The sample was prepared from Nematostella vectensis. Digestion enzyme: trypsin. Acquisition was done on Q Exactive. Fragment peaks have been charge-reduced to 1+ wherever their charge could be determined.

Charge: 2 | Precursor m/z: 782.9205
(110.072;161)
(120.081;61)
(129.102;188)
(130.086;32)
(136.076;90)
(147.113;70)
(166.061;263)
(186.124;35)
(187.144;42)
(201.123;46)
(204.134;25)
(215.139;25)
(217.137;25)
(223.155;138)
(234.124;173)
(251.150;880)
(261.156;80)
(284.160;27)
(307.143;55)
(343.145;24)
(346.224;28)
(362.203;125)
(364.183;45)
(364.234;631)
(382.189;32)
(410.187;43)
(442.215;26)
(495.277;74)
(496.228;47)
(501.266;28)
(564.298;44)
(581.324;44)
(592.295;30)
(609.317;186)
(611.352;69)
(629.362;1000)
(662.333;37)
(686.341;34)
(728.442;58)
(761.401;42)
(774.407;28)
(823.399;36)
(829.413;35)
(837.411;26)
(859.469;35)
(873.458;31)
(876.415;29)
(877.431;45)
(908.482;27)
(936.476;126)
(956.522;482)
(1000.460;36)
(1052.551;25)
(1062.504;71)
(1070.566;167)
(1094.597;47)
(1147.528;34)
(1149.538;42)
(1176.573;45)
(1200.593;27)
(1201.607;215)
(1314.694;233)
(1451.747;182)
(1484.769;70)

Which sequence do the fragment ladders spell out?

The precursor, m/z 782.9205 with charge state 2+, has neutral mass 1563.826 Da.

Here is the y series, read from the C-terminus and starting from water plus a proton (19.018):
y1 147.113: +128.095 = K
y2 204.134: +57.021 = G
y3 261.156: +57.022 = G
y4 362.203: +101.047 = T
y(n) 629.362: +267.159 = a gap, left open
y(n) 859.469: +230.107 = a gap that fits E + T, or M + V (order open)
y(n) 956.522: +97.053 = P
y(n) 1070.566: +114.044 = N
y(n) 1201.607: +131.041 = M
y(n) 1314.694: +113.087 = L/I
y(n) 1451.747: +137.053 = H
From the last y ion up to MH+: 113.09 = L/I

Reading the b ions from the N-terminus, with a proton (1.007) as the start:
b2 251.150: +250.143 = a gap that fits H + L/I (order open)
b3 364.234: +113.084 = L/I
b4 495.277: +131.043 = M
b5 609.317: +114.040 = N
b7 837.411: +228.094 = a gap that fits D + L/I, or E + V, or M + P, or N + N (order open)
b8 936.476: +99.065 = V

Given the precursor mass, the b ion at 837.411 and the y ion at 859.469 break bonds that are 131.04 apart: M

So far the sequence reads LHLMNPMV<267.159>TGGK, with masses in place of the unread parts. Read L as L or I.

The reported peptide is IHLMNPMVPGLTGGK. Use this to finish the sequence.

- PGL: calculated 267.158, observed 267.159
The peptide's calculated mass is 1563.827 Da.

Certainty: 99%
What each peak is: {"629.362": "y7", "251.150": "b2", "364.234": "b3", "956.522": "y10", "1314.694": "y13", "1201.607": "y12", "129.102": "y1-H2O", "609.317": "b5", "1451.747": "y14", "1070.566": "y11", "110.072": "immonium H", "223.155": "a2", "936.476": "b8", "362.203": "y4", "261.156": "y3", "495.277": "b4", "147.113": "y1", "611.352": "y7-H2O", "581.324": "a5", "187.144": "int(LT-CO)", "186.124": "y2-H2O", "859.469": "y9", "382.189": "int(HLM)", "130.086": "y1-NH3", "592.295": "b5-NH3", "346.224": "b3-H2O", "774.407": "prec-NH3++", "908.482": "a8", "837.411": "b7", "1052.551": "y11-H2O", "204.134": "y2", "215.139": "int(LT)", "343.145": "int(MNP)"}